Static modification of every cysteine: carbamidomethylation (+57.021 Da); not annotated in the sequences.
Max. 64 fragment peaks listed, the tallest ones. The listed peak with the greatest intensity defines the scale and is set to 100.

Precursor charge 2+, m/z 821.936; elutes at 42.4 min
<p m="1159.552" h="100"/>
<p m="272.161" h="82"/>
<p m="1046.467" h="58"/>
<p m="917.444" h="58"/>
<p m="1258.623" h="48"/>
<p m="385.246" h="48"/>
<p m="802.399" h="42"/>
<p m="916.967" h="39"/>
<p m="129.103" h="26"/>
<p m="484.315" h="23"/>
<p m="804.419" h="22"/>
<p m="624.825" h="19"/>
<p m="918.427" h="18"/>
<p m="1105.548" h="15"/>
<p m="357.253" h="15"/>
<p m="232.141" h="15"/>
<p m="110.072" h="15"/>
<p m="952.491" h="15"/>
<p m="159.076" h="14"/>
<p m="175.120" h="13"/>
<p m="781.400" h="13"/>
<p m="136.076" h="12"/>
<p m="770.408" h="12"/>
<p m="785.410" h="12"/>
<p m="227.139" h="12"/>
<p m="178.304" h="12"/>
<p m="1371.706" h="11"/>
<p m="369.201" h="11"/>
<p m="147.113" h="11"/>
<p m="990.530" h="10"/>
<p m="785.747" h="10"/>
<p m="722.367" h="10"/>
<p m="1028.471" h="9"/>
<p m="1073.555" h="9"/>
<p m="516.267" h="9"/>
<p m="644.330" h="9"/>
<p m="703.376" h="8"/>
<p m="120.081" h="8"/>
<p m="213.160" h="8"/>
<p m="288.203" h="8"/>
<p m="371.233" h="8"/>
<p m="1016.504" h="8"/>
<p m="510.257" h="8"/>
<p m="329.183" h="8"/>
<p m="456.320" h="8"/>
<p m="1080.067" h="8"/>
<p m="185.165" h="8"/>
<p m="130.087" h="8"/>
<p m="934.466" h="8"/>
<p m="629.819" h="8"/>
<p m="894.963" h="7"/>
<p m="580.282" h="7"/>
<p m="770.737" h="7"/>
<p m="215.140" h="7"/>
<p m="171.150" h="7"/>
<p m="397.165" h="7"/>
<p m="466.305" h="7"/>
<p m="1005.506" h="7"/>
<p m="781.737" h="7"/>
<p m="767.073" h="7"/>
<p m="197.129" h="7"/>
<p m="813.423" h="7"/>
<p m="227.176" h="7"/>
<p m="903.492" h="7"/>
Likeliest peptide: SALLVLEDGTQFHGR (firm, 99%)
Modified residues: none | Bonds covered: 11 of 14 | Precursor neutral mass: 1641.857 Da | Order taken from the database: S1-A2, E7-D8, G9-T10
Assigned peaks: 175.120 -> y1; 232.141 -> y2; 369.201 -> y3; 516.267 -> y4; 644.330 -> y5; 802.399 -> y7; 1046.467 -> y9; 1159.552 -> y10; 580.282 -> y10^2; 1258.623 -> y11; 629.819 -> y11^2; 1371.706 -> y12; 159.076 -> b2; 272.161 -> b3; 385.246 -> b4; 484.315 -> b5; 466.305 -> b5-H2O; 357.253 -> a4; 456.320 -> a5; 813.423 -> precursor-NH3^2; 185.165 -> internal-LV-CO; 213.160 -> internal-LV; 227.176 -> internal-LL; 110.072 -> imm(H); 120.081 -> imm(F)

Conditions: Digest: trypsin. Setup: Orbitrap Fusion Lumos, HCD.